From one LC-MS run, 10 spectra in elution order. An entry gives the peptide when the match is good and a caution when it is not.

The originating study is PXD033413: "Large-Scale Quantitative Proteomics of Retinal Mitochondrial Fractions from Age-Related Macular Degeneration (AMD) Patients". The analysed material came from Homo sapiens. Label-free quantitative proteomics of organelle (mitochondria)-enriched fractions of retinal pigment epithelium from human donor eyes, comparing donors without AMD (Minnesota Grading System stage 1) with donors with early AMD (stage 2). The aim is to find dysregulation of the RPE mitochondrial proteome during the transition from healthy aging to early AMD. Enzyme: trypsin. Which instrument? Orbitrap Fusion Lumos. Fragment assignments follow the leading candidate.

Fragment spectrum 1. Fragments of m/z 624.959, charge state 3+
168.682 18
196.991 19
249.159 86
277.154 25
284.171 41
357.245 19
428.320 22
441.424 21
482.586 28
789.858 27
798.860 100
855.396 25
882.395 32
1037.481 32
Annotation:
284.171  y2
882.395  y7
798.860  y13^2
855.396  y14^2
277.154  b2
789.858  y13-18^2
249.159  a2
Potential peptides:
1. YLC(cam)NSPQKPNDR(cit)DHK | likely
2. YLC(cam)NSPQKPN(deam)DRDHK | long shot
These differ only in where the modification sits.

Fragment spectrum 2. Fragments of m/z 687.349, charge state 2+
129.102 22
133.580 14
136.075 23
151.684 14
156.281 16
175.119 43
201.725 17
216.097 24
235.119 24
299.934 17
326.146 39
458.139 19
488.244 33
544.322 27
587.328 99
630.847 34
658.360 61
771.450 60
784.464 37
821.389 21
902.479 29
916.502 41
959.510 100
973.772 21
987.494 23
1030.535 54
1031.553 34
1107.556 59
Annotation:
175.119  y1
587.328  y5
658.360  y6
771.450  y7
902.479  y8
959.510  y9
1030.535  y10
216.097  b3
326.146  b4-18
Potential peptides:
1. GASQAGMLAPGTR(cit)R | very likely
Modified residues: citrullination on R13
Chemical formula: C55H96N20O19S
Bond coverage: 8 of 13
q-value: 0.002

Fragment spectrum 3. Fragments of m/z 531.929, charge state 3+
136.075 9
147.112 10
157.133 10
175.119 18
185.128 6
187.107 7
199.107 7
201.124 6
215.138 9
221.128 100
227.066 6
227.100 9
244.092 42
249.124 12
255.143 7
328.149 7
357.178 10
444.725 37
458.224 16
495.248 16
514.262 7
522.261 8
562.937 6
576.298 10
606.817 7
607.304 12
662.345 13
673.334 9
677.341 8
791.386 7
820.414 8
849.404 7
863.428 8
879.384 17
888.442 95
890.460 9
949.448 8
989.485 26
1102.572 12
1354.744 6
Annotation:
175.119  y1
662.345  y5
791.386  y6
888.442  y7
444.725  y7^2
989.485  y8
495.248  y8^2
1102.572  y9
673.334  y11^2
249.124  b2
606.817  y10-18^2
607.304  y10-17^2
221.128  a2
199.107  int. TP
215.138  int. LT
227.100  int. PE
244.092  int. DQ
328.149  int. TPE
357.178  int. DQL
458.224  int. DQLT
Potential peptides:
1. TFDQLTPEE(me)SKER | toss-up
2. TFDQLTPEESKE(me)R | toss-up
3. TFDQLTPEESK(me)ER | long shot
These differ only in where the modification sits.

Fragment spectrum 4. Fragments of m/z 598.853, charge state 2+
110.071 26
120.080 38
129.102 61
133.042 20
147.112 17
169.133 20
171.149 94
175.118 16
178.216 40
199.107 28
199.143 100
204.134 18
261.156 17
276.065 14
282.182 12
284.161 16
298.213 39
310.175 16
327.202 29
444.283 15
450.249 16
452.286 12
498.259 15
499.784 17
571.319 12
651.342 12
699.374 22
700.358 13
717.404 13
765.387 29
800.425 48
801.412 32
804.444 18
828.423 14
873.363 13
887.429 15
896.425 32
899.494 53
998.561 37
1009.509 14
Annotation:
147.112  y1
204.134  y2
571.319  y6
699.374  y8
800.425  y9
899.494  y10
450.249  y10^2
998.561  y11
499.784  y11^2
199.143  b2
298.213  b3
129.102  y1-18
171.149  a2
Potential peptides:
1. VVVVTGANT(-h2o)GIGK | very likely
Modified residues: dehydration on T9
Chemical formula: C53H93N15O16
Bond coverage: 7 of 12
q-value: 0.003

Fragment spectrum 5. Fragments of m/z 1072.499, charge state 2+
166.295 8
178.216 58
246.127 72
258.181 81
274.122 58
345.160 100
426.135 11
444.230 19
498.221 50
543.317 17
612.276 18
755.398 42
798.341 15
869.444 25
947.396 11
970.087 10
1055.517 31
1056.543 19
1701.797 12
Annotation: none
Potential peptides: no peptide assigned

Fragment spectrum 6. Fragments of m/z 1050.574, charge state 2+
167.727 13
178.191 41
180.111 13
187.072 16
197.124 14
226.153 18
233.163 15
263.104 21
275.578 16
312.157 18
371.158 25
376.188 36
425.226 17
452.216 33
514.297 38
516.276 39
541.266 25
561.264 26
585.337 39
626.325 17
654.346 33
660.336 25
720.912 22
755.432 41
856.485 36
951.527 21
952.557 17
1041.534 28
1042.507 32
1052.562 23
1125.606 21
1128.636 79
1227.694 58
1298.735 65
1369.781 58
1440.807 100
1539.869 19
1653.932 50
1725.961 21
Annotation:
514.297  y4
585.337  y5
755.432  y7
856.485  y8
1128.636  y10
1227.694  y11
1298.735  y12
1369.781  y13
1440.807  y14
720.912  y14^2
1539.869  y15
1653.932  y17
263.104  b2
376.188  b3
561.264  b6
660.336  b7
1041.534  b12-18
Potential peptides:
1. DFLAGGVAAAVSK(cam)TAVAPIER | likely

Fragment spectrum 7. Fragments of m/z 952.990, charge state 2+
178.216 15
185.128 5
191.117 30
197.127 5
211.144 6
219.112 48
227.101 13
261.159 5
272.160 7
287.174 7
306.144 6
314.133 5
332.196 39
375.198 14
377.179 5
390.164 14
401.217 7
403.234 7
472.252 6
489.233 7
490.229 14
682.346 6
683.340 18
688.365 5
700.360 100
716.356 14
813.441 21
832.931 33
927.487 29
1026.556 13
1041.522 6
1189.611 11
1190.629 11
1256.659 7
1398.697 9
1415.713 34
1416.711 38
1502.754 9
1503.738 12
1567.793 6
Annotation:
375.198  y4
490.229  y5
700.360  y7
813.441  y8
927.487  y9
1026.556  y10
1189.611  y11
1415.713  y13
1502.754  y14
219.112  b2
332.196  b3
403.234  b4
716.356  b7
683.340  y7-17
1398.697  y13-17
472.252  b5-18
191.117  a2
688.365  a7
185.128  int. LA
211.144  int. LP
227.101  int. PE
261.159  int. FL
272.160  int. LAS
314.133  int. SPE
377.179  int. YVN
390.164  int. PEY
489.233  int. PEYV
1416.711  y13 M+1
Potential peptides:
1. AFLASPEYVNLPIN(deam)GNGK | very likely
Modified residues: deamidation on N14
Chemical formula: C87H133N21O27
Bond coverage: 11 of 17
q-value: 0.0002

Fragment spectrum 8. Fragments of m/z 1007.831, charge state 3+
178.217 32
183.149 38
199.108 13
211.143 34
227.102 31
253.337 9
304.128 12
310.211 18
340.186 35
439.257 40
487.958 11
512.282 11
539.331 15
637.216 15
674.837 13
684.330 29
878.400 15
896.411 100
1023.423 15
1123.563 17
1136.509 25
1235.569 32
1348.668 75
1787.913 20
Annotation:
512.282  y4
684.330  y6
896.411  y8
1348.668  y12
674.837  y12^2
1023.423  b9
1136.509  b10
1235.569  b11
878.400  y8-18
304.128  b3-18
183.149  int. PI-28
199.108  int. EP-28
211.143  int. PI
227.102  int. EP
310.211  int. IVP
340.186  int. PEI
439.257  int. PIVE
637.216  int. PDGDHD
Potential peptides:
1. YASIC(cam)QQN(deam)GIVPIVEPEILPDGDHDLK | likely

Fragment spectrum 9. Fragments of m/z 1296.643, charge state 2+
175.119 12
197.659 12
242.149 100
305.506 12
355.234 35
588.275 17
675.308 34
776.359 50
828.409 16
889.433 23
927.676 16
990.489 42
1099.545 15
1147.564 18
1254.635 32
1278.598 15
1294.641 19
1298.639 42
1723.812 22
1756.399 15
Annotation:
175.119  y1
588.275  y4
675.308  y5
776.359  y6
889.433  y7
990.489  y8
242.149  b2
355.234  b3
Potential peptides:
1. LQIWDTAGQ(deam)ERFRTITSSYYR | very likely
Modified residues: deamidation on Q9
Chemical formula: C116H174N32O36
Bond coverage: 8 of 20

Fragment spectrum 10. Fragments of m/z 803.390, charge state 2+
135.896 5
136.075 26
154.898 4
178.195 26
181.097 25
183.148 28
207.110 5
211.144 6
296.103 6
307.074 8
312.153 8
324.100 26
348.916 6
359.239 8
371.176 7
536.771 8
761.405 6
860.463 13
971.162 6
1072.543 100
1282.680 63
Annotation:
359.239  y3
860.463  y7
1072.543  y9
536.771  y9^2
1282.680  y11
324.100  b2
296.103  a2
183.148  int. PI-28
211.144  int. PI
312.153  int. PDV
371.176  int. C(cam)PI
136.075  Y immonium
Potential peptides:
1. YC(cam)PIPDVLC(cam)ELGR(me) | long shot
2. YC(cam)PIPDVLC(cam)E(me)LGR | long shot
These differ only in where the modification sits.